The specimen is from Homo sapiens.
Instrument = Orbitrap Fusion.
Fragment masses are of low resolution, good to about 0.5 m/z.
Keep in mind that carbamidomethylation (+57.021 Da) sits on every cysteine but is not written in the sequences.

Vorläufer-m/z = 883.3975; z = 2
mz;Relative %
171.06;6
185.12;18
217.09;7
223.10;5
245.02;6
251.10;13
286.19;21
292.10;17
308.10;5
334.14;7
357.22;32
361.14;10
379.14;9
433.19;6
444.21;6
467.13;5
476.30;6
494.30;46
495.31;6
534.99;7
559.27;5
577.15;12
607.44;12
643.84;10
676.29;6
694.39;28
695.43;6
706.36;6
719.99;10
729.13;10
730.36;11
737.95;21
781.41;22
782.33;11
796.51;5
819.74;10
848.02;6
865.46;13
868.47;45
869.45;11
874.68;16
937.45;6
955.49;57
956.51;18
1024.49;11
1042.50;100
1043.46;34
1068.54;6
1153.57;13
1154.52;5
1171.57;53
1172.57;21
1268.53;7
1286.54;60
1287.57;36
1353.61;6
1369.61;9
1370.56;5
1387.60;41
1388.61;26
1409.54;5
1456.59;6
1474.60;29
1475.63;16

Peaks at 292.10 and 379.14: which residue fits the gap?
With a residue mass of 87.03, serine (S) matches the gap of 87.04.

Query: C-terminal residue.
Arginine [R].

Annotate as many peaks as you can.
[(1042.50, "y10"), (1286.54, "y12"), (955.49, "y9"), (1171.57, "y11"), (494.30, "y4"), (868.47, "y8"), (1387.60, "y13"), (1287.57, "y12 M+1"), (1043.46, "y10 M+1"), (357.22, "y3"), (1474.60, "y14"), (694.39, "y6"), (1388.61, "y13 M+1"), (781.41, "y7"), (1172.57, "y11 M+1"), (286.19, "y2"), (737.95, "y14++"), (956.51, "y9 M+1"), (185.12, "y1"), (292.10, "b3"), (874.68, "precursor-H2O++"), (1475.63, "y14 M+1"), (1153.57, "y11-H2O"), (607.44, "y5"), (577.15, "b6-H2O"), (869.45, "y8 M+1"), (1024.49, "y10-H2O"), (782.33, "y7 M+1"), (643.84, "y12++"), (361.14, "b4-H2O"), (1369.61, "y13-H2O"), (379.14, "b4"), (1268.53, "y12-H2O"), (848.02, "y16++"), (706.36, "b7-H2O"), (495.31, "y4 M+1"), (1456.59, "y14-H2O"), (476.30, "y4-H2O"), (937.45, "y9-H2O"), (676.29, "y6-H2O"), (695.43, "y6 M+1"), (1409.54, "b14")]

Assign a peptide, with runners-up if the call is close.
AGYSTDESSSSSLHATR[Label:13C(6)15N(4)]
Posterior probability: 0.99

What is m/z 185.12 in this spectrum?
m/z 185.12 corresponds to y1, i.e. the last residue (R), charge 1+.